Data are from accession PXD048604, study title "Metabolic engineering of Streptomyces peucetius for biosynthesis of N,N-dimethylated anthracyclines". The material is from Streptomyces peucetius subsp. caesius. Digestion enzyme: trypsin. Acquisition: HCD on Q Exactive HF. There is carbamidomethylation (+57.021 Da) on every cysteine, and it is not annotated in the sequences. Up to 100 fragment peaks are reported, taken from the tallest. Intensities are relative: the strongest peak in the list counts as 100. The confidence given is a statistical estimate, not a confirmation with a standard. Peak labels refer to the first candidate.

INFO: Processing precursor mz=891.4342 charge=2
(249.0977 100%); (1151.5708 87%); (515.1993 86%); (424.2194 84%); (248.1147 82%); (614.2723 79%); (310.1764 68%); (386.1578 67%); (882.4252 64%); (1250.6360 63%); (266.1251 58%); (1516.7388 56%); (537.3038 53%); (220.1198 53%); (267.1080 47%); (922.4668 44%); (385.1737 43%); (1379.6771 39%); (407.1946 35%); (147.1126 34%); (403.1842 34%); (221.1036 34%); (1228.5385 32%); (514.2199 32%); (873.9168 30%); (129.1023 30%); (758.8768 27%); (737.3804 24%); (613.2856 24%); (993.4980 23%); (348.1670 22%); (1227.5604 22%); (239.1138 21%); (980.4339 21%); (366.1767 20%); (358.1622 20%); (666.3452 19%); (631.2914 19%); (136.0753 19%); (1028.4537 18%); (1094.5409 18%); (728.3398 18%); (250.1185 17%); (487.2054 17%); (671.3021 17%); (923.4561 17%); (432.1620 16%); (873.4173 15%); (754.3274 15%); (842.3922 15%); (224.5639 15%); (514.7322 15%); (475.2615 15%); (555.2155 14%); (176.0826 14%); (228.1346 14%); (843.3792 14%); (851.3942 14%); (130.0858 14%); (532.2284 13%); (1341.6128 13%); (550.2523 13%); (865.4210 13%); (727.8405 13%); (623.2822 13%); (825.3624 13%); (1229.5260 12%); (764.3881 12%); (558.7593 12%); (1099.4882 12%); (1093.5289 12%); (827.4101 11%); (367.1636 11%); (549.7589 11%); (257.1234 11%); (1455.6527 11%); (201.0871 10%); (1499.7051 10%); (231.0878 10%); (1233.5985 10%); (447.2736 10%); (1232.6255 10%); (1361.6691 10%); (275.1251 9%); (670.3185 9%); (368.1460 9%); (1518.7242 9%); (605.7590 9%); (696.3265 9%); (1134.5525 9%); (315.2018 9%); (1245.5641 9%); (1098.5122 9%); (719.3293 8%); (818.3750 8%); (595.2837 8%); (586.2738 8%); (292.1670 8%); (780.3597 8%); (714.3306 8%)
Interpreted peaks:
  147.1126 y1 +K
  310.1764 y2 +Y
  424.2194 y3 +N
  537.3038 y4 +I
  666.3452 y5 +E
  737.3804 y6 +A
  922.4668 y8 +GQ
  993.4980 y9 +A
  1094.5409 y10 +T
  1151.5708 y11 +G
  1250.6360 y12 +V
  1379.6771 y13 +E
  1516.7388 y14 +H
  758.8768 y14 2+
  827.4101 y15 2+ +H
  266.1251 b2 +QH
  403.1842 b3 +H
  532.2284 b4 +E
  631.2914 b5 +V
  558.7593 b11 2+
  1245.5641 b12 +E
  623.2822 b12 2+
  818.3750 b15 2+ +INY
  129.1023 y1-H2O
  130.0858 y1-NH3
  292.1670 y2-H2O
  407.1946 y3-NH3
  1134.5525 y11-NH3
  1232.6255 y12-H2O
  1233.5985 y12-NH3
  1361.6691 y13-H2O
  1499.7051 y14-NH3
  248.1147 b2-H2O
  249.0977 b2-NH3
  385.1737 b3-H2O
  386.1578 b3-NH3
  514.2199 b4-H2O
  515.1993 b4-NH3
  613.2856 b5-H2O
  614.2723 b5-NH3
  842.3922 b8-H2O
  843.3792 b8-NH3
  1028.4537 b10-NH3
  514.7322 b10-NH3 2+
  1098.5122 b11-H2O
  1099.4882 b11-NH3
  549.7589 b11-H2O 2+
  550.2523 b11-NH3 2+
  1227.5604 b12-H2O
  1228.5385 b12-NH3
  1341.6128 b13-NH3
  1455.6527 b14-NH3
  727.8405 b14-H2O 2+
  728.3398 b14-NH3 2+
  882.4252 precursor-H2O 2+
  201.0871 int. AE
  228.1346 int. IN
  239.1138 int. HE-CO
  257.1234 int. AGQ
  267.1080 int. HE
  275.1251 int. HH
  348.1670 int. HEV-H2O
  366.1767 int. HEV
  136.0753 imm Y
Putative peptide: QHHEVGTAGQAEINYK (confidence 99%)
Modifications: none; Mass error: +2.6 ppm; Bonds covered: 14 of 15; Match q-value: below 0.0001; Protein: Glutamine synthetase (glnA, A0ABY6I4A8); Residues: 207-222; Species: Streptomyces peucetius; Measured neutral mass: 1780.854 Da